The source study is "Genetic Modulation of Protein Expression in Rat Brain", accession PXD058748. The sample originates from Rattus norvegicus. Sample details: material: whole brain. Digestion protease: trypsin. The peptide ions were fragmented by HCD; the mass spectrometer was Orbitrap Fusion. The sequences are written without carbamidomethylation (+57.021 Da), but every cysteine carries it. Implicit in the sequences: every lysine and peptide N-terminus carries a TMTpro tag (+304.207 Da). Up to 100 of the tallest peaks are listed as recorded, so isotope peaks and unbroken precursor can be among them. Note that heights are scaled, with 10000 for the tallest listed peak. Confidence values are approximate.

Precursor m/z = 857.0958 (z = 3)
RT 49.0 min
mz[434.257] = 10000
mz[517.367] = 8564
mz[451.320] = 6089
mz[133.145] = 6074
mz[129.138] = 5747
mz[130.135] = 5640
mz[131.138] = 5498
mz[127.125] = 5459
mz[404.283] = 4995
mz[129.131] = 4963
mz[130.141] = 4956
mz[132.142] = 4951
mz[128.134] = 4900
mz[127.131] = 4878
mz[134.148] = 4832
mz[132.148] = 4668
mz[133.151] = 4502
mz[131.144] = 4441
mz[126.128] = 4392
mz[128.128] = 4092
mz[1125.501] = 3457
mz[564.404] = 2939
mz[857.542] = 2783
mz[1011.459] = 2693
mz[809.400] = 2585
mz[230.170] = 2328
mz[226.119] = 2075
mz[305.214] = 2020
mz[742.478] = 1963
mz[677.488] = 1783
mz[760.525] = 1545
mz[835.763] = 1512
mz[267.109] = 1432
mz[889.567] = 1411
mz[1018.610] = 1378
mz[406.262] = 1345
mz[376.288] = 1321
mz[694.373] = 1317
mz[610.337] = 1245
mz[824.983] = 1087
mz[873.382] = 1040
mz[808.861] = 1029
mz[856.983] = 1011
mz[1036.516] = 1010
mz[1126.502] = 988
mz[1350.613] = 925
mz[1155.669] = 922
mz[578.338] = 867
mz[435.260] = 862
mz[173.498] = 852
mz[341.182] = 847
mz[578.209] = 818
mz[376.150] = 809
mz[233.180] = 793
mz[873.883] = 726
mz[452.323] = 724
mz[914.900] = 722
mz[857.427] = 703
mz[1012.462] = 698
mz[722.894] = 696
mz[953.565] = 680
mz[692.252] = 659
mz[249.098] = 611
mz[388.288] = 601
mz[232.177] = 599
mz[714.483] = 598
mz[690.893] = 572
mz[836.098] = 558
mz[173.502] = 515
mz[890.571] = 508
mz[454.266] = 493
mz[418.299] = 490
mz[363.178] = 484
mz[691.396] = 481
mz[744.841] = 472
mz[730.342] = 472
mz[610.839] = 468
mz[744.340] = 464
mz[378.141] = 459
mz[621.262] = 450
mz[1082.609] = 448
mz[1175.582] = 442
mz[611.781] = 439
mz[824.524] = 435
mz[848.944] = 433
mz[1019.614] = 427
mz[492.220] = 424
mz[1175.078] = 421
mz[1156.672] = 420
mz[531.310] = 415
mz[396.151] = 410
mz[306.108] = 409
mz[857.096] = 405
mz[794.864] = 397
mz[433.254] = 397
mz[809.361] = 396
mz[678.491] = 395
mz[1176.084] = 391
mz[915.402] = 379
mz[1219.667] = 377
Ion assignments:
- 451.320: y1
- 564.404: y2
- 677.488: y3
- 824.524: y4
- 953.565: y5
- 1082.609: y6
- 1219.667: y7
- 610.337: y7^2
- 722.894: y9^2
- 434.257: b1
- 531.310: b2
- 694.373: b3
- 809.400: b4
- 1011.459: b6
- 1125.501: b7
- 1350.613: b9
- 744.340: b10^2
- 808.861: b11^2
- 873.382: b12^2
- 760.525: y4-CH4SO
- 889.567: y5-CH4SO
- 1018.610: y6-CH4SO
- 1155.669: y7-CH4SO
- 578.338: y7-CH4SO^2
- 690.893: y9-CH4SO^2
- 406.262: a1
- 835.763: precursor-CH4SO^3
- 857.096: precursor^3
- 226.119: internal-PQ
- 249.098: internal-HE-H2O
- 267.109: internal-HE
- 363.178: internal-PQH
- 376.150: internal-PYD
- 378.141: internal-HEE-H2O
- 396.151: internal-HEE
- 492.220: internal-PQHE
- 578.209: internal-PYDSD
- 621.262: internal-PQHEE
- 692.252: internal-PYDSDN
- 305.214: intact tag
- 126.128: reporter ion
- 127.125: reporter ion
- 127.131: reporter ion
- 128.128: reporter ion
- 128.134: reporter ion
- 129.131: reporter ion
- 129.138: reporter ion
- 130.135: reporter ion
- 130.141: reporter ion
- 131.138: reporter ion
- 131.144: reporter ion
- 132.142: reporter ion
- 132.148: reporter ion
- 133.145: reporter ion
- 133.151: reporter ion
- 134.148: reporter ion
- 435.260: b1 13C
- 452.323: y1 13C
- 610.839: y7^2 13C
- 678.491: y3 13C
- 691.396: y9-CH4SO^2 13C
- 744.841: b10^2 13C
- 809.361: b11^2 13C
- 836.098: precursor-CH4SO^3 13C
- 857.427: precursor^3 13C
- 873.883: b12^2 13C
- 890.571: y5-CH4SO 13C
- 1012.462: b6 13C
- 1019.614: y6-CH4SO 13C
- 1126.502: b7 13C
- 1156.672: y7-CH4SO 13C
Peptide: EPYDSDNPQHEEM[+15.9949]LLK (99%)
PTMs: oxidation on M13 | Chemical formula: C99[13C]14H175N23[15N]4O38S | Theoretical neutral mass: 2568.2663 Da | Mass error: -0.3 ppm | Cleavages seen: 13 of 15 | Measured neutral mass: 2568.266 Da | Residues the ladder does not order: S5-D6, P8-Q9